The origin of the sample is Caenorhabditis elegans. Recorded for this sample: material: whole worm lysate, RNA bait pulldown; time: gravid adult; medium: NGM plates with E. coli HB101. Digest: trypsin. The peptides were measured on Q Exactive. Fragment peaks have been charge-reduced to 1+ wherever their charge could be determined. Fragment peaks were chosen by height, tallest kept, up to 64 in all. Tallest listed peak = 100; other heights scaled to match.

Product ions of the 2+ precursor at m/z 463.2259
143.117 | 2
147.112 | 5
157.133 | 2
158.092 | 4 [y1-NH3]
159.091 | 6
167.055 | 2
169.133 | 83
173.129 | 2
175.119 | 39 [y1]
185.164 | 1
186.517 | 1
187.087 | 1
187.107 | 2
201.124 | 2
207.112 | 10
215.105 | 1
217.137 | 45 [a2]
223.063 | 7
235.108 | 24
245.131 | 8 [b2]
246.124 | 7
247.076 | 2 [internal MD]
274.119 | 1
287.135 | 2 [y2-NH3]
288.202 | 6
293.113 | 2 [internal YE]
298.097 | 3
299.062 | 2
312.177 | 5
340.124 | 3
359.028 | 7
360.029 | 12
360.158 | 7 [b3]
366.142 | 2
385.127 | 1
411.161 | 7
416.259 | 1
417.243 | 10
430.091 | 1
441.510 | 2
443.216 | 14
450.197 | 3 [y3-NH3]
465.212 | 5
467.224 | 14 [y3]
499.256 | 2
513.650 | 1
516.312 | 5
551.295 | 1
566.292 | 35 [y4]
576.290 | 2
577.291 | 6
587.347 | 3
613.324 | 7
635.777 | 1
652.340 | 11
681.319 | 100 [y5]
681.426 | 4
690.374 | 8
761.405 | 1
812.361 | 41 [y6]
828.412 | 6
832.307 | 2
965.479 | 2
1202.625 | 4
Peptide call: LMDVYER
Probability correct: 0.99
Modifications: none
Theoretical neutral mass: 924.4375 Da
Precursor error: -0.3 ppm
Cleavages seen: 5 of 6
Stretches of unproven order: Y5-E6